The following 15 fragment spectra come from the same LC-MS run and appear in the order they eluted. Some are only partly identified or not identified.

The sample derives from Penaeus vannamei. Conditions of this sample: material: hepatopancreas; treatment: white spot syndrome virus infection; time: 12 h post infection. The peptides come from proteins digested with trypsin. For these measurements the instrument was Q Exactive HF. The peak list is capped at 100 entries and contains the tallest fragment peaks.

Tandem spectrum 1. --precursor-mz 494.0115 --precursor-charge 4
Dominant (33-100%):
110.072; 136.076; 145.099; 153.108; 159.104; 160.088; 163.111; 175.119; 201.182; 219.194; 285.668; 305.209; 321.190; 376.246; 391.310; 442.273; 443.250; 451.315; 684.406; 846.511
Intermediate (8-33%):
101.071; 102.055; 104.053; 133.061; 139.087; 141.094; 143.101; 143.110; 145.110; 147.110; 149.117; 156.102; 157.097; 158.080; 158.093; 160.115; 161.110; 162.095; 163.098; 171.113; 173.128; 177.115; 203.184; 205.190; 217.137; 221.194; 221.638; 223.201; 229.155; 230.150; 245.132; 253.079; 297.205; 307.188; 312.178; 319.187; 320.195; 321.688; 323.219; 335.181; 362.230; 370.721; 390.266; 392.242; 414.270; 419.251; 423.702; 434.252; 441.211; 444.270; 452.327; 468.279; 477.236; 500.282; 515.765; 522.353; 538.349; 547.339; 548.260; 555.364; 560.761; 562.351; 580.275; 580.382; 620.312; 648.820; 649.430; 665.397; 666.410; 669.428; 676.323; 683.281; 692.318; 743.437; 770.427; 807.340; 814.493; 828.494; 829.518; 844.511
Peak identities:
101.071	imm Q
102.055	imm E
110.072	imm H
158.093	y1-NH3+
175.119	y1+
221.638	b1++
285.668	b2++
312.178	y2+
321.190	b3++
370.721	b4++
414.270	a1+
442.273	b1+
560.761	y9++
692.318	y5+
807.340	y6+
Proposed peptides:
1. [iTRAQ8plex]-HQAVLAEIN[Deamidated]NHEHR [very likely]
Chemical formula: C77[13C]7H133N28[15N]O26
Backbone bonds with an ion: 9 of 13
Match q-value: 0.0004
Neutral mass: 1972.017 Da
Order taken from the database: A6-I8, N10-E12

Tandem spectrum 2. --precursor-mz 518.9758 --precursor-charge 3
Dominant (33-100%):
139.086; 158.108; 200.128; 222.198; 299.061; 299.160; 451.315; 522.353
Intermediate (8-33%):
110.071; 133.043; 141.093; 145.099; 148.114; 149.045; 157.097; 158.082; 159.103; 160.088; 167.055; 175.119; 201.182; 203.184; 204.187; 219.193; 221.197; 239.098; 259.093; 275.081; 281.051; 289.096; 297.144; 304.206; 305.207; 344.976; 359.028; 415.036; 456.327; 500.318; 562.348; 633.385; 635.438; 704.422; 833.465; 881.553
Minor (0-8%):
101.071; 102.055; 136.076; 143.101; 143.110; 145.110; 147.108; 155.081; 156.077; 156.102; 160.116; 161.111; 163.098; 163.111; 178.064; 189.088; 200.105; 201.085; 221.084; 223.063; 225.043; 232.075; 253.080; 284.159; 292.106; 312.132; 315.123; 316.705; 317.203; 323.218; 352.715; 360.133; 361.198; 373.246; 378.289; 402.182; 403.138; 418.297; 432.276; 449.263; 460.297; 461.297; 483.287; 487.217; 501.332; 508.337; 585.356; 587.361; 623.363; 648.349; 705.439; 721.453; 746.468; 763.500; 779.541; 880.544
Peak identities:
101.071	imm Q
102.055	imm E
352.715	y4-NH3++
449.263	b2+
451.315	y1+
522.353	y2+
562.348	b3+
633.385	b4+
704.422	b5+
721.453	y4+
833.465	b6+
Proposed peptides:
1. [iTRAQ8plex]-SGIAAEAQAK[iTRAQ8plex] selected as M+1 [very likely]
Chemical formula: C53[13C]14H116N18[15N]2O21
Backbone bonds with an ion: 7 of 9
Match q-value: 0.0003
Neutral mass: 1553.906 Da (M+1 peak)
Order taken from the database: S1-G2, A7-Q8

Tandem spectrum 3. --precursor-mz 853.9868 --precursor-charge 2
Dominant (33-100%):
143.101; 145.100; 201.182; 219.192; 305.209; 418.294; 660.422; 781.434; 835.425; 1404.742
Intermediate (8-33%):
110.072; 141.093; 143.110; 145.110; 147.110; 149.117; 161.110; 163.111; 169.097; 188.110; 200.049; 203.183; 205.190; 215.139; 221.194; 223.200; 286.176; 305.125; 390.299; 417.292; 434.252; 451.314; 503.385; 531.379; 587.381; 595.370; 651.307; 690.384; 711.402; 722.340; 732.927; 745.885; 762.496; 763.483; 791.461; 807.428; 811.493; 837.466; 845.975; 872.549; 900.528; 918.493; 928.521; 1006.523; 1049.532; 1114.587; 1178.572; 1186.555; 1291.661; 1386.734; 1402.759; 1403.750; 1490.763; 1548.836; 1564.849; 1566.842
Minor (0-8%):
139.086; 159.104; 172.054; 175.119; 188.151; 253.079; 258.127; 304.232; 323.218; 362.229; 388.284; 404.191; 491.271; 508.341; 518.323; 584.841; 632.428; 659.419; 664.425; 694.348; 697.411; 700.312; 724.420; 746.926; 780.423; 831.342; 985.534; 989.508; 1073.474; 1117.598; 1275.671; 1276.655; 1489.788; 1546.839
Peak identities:
286.176	y3+
305.209	tag ion
434.252	b1+
491.271	b2+
651.307	b3+
694.348	a4+
711.402	b8++
722.340	b4+
807.428	a5+
835.425	b5+
872.549	y6+
989.508	b7+
Proposed peptides:
1. [iTRAQ8plex]-EGC[Carbamidomethyl]ALPGK[iTRAQ8plex]PAV [likely]
Neutral mass: 1705.959 Da

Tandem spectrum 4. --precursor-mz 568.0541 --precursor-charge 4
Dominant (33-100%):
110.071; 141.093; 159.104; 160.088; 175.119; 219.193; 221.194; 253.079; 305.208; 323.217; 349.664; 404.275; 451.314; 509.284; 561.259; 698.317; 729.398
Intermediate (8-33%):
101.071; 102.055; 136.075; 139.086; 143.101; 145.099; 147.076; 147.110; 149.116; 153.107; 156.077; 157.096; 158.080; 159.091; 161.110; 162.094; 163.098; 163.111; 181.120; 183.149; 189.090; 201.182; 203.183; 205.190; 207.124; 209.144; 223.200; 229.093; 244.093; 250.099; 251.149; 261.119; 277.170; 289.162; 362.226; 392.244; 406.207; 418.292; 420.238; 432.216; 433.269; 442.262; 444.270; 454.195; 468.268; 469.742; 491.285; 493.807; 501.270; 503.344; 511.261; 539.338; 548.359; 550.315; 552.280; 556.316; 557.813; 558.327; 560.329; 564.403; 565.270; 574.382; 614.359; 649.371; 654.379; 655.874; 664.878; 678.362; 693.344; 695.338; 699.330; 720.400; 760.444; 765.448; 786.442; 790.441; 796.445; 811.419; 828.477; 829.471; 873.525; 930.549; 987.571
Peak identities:
101.071	imm Q
102.055	imm E
110.071	imm H
175.119	y1+
349.664	y5++
406.207	y6++
432.216	y3+
433.269	b1+
509.284	b6++
557.813	b7++
561.259	y4+
614.359	b8++
655.874	b9-H2O++
664.878	b9++
698.317	y5+
720.400	b10-H2O++
729.398	b10++
811.419	y6+
Proposed peptides:
1. [iTRAQ8plex]-QIAERDPLTELHEQER selected as M+1 [near certain]
Chemical formula: C89[13C]7H158N29[15N]O33
Backbone bonds with an ion: 10 of 15
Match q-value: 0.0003
Neutral mass: 2268.187 Da (M+1 peak)
Order taken from the database: I2-D6, Q14-E15

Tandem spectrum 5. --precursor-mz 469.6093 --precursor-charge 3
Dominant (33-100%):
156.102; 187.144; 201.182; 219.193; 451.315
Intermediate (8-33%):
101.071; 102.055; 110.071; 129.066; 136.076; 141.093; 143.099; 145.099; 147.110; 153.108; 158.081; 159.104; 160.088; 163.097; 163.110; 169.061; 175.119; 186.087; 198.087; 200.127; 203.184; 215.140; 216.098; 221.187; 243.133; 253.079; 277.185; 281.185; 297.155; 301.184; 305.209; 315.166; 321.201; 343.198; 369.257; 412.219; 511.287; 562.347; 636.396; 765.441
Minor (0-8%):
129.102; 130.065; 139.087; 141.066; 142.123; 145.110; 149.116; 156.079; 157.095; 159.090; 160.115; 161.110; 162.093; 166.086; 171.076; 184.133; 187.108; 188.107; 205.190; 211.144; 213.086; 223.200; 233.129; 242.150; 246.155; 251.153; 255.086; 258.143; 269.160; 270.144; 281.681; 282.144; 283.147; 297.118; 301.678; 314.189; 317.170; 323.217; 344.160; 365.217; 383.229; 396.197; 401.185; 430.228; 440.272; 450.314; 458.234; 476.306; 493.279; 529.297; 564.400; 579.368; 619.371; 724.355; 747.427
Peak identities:
101.071	imm Q
102.055	imm E
187.144	a2+
215.140	b2+
281.681	y2-NH3++
297.155	internal-QSV-H2O
315.166	internal-QSV
343.198	b3+
383.229	y4++
412.219	b4-H2O+
430.228	b4+
451.315	y1+
511.287	b5-H2O+
529.297	b5+
562.347	y2-NH3+
579.368	y2+
619.371	y3-NH3+
636.396	y3+
747.427	y4-H2O+
765.441	y4+
Proposed peptides:
1. TIQSVLEGQK[iTRAQ8plex] [near certain]
Chemical formula: C54[13C]7H107N16[15N]O20
Backbone bonds with an ion: 8 of 9
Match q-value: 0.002
Neutral mass: 1405.806 Da
Order taken from the database: T1-I2

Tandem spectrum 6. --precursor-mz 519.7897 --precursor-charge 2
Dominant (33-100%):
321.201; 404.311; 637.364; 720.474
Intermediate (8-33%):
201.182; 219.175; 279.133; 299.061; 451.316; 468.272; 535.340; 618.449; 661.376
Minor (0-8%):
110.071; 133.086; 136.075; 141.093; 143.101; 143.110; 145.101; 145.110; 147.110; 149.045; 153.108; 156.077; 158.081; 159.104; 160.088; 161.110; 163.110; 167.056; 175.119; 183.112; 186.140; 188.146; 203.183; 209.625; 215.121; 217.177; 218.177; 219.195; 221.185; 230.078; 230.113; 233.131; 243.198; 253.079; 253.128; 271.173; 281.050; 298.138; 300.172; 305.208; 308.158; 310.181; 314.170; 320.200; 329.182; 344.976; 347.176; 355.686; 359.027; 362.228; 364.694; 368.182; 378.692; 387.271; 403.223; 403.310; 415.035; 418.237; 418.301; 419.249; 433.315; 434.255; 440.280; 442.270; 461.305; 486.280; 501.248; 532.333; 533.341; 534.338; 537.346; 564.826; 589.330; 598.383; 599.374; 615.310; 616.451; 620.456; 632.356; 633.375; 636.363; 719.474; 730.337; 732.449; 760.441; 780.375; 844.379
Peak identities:
136.075	imm Y
279.133	y2+
305.208	tag ion
362.228	b1+
461.305	b2+
532.333	b3+
661.376	b4+
732.449	a5+
760.441	b5+
Proposed peptides:
1. [iTRAQ8plex]-GVAEVPY [long shot]
Neutral mass: 1037.565 Da

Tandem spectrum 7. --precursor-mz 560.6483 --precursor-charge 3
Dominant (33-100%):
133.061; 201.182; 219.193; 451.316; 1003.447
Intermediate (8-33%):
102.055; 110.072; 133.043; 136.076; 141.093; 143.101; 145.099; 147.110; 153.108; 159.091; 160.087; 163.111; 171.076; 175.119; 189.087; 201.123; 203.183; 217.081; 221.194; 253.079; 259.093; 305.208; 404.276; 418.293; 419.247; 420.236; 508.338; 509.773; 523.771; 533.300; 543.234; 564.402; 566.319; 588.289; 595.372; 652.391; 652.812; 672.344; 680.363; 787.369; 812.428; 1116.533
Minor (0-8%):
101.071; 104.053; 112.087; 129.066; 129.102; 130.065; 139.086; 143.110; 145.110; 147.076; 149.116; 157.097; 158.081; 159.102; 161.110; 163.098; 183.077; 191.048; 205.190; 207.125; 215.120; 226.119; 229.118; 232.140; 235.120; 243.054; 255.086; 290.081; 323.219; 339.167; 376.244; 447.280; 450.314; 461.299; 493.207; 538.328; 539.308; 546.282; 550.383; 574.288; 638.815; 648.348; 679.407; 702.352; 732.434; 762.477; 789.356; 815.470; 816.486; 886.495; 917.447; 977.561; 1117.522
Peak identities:
112.087	imm R-NH3
189.087	a2+
217.081	b2+
451.316	y1+
564.402	y2+
732.434	y10++
789.356	b7+
1003.447	b9+
1116.533	b10+
Proposed peptides:
1. TDDGRPFVDLIK[iTRAQ8plex] [toss-up]
Neutral mass: 1678.923 Da

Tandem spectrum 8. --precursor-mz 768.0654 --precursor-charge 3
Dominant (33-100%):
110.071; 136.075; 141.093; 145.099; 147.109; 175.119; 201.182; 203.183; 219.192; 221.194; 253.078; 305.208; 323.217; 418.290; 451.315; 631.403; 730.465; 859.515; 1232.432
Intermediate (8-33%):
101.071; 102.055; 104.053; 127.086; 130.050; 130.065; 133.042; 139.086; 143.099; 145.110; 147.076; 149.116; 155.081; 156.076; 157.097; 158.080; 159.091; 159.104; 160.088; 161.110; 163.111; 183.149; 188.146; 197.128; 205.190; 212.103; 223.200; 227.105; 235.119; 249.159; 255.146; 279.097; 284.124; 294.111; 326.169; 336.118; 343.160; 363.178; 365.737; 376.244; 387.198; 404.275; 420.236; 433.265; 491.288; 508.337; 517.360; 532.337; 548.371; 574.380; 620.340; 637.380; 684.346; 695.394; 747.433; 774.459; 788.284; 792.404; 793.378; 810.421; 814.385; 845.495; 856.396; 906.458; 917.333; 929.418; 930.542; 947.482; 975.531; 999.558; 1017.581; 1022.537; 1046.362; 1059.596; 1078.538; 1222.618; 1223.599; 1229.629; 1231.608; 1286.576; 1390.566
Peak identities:
101.071	imm Q
102.055	imm E
104.053	imm M
110.071	imm H
136.075	imm Y
175.119	y1+
433.265	b1+
532.337	b2+
695.394	y6+
774.459	b4+
792.404	y7-H2O+
810.421	y7+
845.495	b5+
947.482	y8+
1059.596	b7+
1078.538	y9+
Proposed peptides:
1. [iTRAQ8plex]-QVLEAVDYMHDQGVVHR selected as M+2 [very likely]
Chemical formula: C93[13C]7H158N29[15N]O30S
Backbone bonds with an ion: 10 of 16
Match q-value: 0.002
Neutral mass: 2301.174 Da (M+2 peak)
Order taken from the database: L3-E4, V6-D7, Q12-H16

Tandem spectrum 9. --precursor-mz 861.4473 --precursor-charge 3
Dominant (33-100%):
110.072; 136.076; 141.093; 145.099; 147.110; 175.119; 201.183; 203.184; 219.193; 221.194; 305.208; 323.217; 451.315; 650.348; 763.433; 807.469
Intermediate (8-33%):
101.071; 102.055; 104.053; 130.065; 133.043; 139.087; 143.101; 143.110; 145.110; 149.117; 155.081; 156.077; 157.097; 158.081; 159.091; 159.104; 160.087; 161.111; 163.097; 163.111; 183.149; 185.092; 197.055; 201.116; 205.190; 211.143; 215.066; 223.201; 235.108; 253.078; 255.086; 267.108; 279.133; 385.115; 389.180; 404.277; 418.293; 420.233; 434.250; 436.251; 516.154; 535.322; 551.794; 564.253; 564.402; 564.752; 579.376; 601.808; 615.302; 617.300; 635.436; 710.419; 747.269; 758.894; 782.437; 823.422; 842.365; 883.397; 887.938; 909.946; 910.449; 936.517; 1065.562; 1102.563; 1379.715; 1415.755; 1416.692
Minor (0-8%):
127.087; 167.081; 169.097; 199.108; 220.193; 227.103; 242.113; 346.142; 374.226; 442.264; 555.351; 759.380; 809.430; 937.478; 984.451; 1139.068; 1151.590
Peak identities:
101.071	imm Q
102.055	imm E
104.053	imm M
110.072	imm H
136.076	imm Y
389.180	internal-PYQ
436.251	b1+
451.315	y1+
535.322	b2+
579.376	y3+
601.808	y8++
650.348	b3+
710.419	y4+
758.894	b10++
763.433	b4+
807.469	y5+
823.422	b11++
887.938	b12++
909.946	y13++
910.449	y13++ isotope
936.517	y6+
1065.562	y7+
1151.590	b7+
1379.715	b9+
Proposed peptides:
1. [iTRAQ8plex]-MVDIPYQIDHEEPMGAK[iTRAQ8plex] selected as M+1 [near certain]
Chemical formula: C100[13C]14H181N27[15N]2O34S2
Backbone bonds with an ion: 12 of 16
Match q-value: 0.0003
Neutral mass: 2581.320 Da (M+1 peak)
Order taken from the database: P5-Q7, I8-D9, G15-A16

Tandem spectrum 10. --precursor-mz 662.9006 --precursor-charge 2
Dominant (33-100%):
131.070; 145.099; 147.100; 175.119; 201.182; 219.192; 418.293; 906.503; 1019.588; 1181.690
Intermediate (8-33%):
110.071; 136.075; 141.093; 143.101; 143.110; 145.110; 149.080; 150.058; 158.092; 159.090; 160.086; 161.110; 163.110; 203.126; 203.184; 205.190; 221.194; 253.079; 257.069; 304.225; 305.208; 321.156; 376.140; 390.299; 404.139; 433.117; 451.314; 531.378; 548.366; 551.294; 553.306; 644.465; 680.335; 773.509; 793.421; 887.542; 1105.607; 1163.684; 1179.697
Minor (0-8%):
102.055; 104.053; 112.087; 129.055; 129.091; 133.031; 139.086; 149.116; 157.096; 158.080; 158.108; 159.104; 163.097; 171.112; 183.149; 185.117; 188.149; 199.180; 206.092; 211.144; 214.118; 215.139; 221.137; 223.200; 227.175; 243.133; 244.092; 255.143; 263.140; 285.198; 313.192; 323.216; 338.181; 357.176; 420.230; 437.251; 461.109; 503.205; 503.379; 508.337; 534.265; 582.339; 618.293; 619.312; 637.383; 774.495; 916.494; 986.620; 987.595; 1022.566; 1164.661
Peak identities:
102.055	imm E
112.087	imm R-NH3
136.075	imm Y
158.092	y1-NH3+
175.119	y1+
321.156	y2-NH3+
338.181	y2+
357.176	internal-LEN
390.299	a1+
418.293	b1+
420.230	y3-NH3+
437.251	y3+
503.379	a2+
531.378	b2+
534.265	y4-NH3+
551.294	y4+
644.465	b3+
680.335	y5+
773.509	b4+
793.421	y6+
887.542	b5+
906.503	y7+
986.620	b6+
Proposed peptides:
1. [iTRAQ8plex]-LLLENVYR selected as M+1 [near certain]
Chemical formula: C54[13C]7H102N15[15N]O16
Backbone bonds with an ion: 7 of 7
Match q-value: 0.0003
Neutral mass: 1323.787 Da (M+1 peak)
Order taken from the database: none

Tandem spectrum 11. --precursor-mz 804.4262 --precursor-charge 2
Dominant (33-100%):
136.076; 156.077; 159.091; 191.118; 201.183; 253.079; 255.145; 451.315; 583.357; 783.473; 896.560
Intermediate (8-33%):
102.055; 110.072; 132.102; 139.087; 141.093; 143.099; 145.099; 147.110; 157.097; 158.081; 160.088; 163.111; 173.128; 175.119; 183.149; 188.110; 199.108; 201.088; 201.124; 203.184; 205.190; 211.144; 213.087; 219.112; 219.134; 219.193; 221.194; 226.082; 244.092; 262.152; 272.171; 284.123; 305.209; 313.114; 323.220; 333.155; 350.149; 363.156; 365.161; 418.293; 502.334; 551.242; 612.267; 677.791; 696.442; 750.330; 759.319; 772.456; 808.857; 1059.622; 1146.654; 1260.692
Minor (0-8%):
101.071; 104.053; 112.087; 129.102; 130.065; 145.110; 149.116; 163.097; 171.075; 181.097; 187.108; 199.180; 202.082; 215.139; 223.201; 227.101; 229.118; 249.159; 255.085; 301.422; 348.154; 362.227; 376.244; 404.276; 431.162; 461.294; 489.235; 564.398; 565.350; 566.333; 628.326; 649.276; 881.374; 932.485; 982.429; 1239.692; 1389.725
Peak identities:
102.055	imm E
112.087	imm R-NH3
136.076	imm Y
175.119	y1+
191.118	a2+
219.112	b2+
255.145	y2-NH3+
272.171	y2+
348.154	b3+
565.350	y5-H2O+
566.333	y5-NH3+
583.357	y5+
696.442	y6+
783.473	y7+
896.560	y8+
1059.622	y9+
1146.654	y10+
1260.692	y11+
1389.725	y12+
Proposed peptides:
1. FAENSYLSLPTLPR [near certain]
Chemical formula: C74H114N18O22
Backbone bonds with an ion: 10 of 13
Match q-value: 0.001
Neutral mass: 1606.838 Da
Order taken from the database: F1-A2, P10-L12

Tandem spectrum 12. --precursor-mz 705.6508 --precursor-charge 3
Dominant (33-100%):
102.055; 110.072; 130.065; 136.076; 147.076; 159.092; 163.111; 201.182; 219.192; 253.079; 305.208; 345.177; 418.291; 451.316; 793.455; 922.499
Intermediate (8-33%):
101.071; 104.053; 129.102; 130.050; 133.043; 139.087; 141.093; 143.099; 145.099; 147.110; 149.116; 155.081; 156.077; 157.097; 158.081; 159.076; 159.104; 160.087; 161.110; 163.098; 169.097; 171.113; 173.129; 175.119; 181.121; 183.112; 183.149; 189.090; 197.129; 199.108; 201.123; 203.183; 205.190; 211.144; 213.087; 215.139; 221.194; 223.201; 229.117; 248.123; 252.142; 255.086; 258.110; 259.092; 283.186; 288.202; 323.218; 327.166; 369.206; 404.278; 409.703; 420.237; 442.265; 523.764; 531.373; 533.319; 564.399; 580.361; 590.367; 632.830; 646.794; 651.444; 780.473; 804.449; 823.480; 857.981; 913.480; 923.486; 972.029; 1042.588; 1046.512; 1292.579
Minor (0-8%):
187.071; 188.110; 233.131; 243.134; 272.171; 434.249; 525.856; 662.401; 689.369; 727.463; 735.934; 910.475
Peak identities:
101.071	imm Q
102.055	imm E
104.053	imm M
110.072	imm H
130.050	y1-NH3+
136.076	imm Y
147.076	y1+
159.092	imm W
248.123	y2+
305.208	tag ion
327.166	y3-H2O+
345.177	y3+
409.703	b5++
442.265	b1+
523.764	b7++
646.794	b9++
913.480	b6-H2O+
1046.512	b7+
1292.579	b9+
Proposed peptides:
1. [iTRAQ8plex]-HGFDGLDMDWEYPTQ [near certain]
Chemical formula: C88[13C]7H131N22[15N]O30S
Backbone bonds with an ion: 7 of 14
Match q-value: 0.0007
Neutral mass: 2113.931 Da
Order taken from the database: G2-G5, L6-D7, M8-D9, W10-Y12

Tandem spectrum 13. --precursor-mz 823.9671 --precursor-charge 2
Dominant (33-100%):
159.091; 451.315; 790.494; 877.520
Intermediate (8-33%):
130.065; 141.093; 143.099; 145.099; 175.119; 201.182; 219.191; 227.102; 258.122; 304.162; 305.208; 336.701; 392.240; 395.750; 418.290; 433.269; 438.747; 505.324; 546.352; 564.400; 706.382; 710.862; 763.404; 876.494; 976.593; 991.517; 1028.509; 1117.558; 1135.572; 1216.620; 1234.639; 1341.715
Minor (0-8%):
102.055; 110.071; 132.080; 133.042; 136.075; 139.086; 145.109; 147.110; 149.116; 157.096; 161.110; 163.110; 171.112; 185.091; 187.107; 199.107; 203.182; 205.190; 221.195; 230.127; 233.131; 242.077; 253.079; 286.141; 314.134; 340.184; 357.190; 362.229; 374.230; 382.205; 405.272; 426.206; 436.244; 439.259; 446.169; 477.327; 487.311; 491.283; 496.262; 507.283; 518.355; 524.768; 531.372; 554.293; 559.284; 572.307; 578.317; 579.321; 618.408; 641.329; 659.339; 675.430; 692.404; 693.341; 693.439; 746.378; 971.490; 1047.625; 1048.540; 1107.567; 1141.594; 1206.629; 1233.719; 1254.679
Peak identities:
102.055	imm E
159.091	imm W
175.119	y1+
304.162	y2+
305.208	tag ion
392.240	b1+
477.327	a2+
487.311	b2-H2O+
505.324	b2+
618.408	b3+
675.430	b4+
971.490	y8+
1028.509	y9+
1141.594	y10+
1254.679	y11+
Proposed peptides:
1. [iTRAQ8plex]-SLLGPALAWEER selected as M+1 [likely]
Neutral mass: 1645.920 Da (M+1 peak)

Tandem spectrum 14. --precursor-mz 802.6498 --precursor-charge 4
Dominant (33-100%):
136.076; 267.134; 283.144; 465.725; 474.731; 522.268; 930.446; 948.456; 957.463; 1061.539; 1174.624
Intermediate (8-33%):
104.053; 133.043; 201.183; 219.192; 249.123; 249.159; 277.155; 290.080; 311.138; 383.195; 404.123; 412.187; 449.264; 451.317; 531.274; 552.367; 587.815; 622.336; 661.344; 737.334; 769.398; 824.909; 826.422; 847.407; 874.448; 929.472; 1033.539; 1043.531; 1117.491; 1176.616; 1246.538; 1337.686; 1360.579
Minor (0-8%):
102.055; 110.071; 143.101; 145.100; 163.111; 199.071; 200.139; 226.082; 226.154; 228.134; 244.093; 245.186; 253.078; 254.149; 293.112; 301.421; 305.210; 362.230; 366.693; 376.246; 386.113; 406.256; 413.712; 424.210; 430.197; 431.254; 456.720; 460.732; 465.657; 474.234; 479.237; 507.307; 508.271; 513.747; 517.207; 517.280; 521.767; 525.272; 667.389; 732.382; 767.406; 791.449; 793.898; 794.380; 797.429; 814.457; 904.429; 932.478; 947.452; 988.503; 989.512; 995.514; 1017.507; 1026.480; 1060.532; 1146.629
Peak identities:
102.055	imm E
110.071	imm H
136.076	imm Y
376.246	b1+
451.317	y1+
552.367	y2+
667.389	y3+
767.406	b11++
797.429	y4-NH3+
814.457	y4+
824.909	b12++
874.448	b13++
929.472	y5+
988.503	b15++
Proposed peptides:
1. [iTRAQ8plex]-AAEAWVGHPYFDVIDNSTDFDTK[iTRAQ8plex] selected as M+1 [long shot]
2. [iTRAQ8plex]-AAEAWVGHPYFDVIDN[Deamidated]STDFDTK[iTRAQ8plex] [long shot]
Deamidation and a 13C precursor both add about 1 Da.
Neutral mass: 3206.570 Da (M+1 peak)

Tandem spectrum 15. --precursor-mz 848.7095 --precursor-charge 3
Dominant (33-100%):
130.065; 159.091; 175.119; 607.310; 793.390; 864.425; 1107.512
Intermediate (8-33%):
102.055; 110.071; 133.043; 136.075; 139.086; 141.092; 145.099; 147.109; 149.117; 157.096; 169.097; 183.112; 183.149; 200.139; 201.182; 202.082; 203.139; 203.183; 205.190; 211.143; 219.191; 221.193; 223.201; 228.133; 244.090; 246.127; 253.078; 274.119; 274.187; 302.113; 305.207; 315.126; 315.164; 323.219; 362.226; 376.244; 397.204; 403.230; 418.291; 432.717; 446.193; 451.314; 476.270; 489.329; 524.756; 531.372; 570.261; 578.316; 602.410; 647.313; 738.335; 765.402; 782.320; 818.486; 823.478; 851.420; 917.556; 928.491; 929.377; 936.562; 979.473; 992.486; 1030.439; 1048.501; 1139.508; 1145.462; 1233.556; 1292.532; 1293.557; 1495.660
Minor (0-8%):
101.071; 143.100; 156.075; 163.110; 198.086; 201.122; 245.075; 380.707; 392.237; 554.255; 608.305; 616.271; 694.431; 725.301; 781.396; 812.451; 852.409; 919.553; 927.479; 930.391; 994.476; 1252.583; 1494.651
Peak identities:
101.071	imm Q
102.055	imm E
133.043	imm C(cam)
175.119	y1+
392.237	b1+
725.301	y5+
738.335	b4+
782.320	y6+
851.420	b5+
929.377	y7+
979.473	b6+
1030.439	y8+
1139.508	b7+
1145.462	y9+
1252.583	b8+
1292.532	y10+
Proposed peptides:
1. [iTRAQ8plex]-SGEC[Carbamidomethyl]IQC[Carbamidomethyl]LFN[Deamidated]TFGFNC[Carbamidomethyl]ER [very likely]
Chemical formula: C101[13C]7H162N29[15N]O35S3
Backbone bonds with an ion: 12 of 17
Neutral mass: 2543.107 Da
Order taken from the database: G2-C4, F14-E17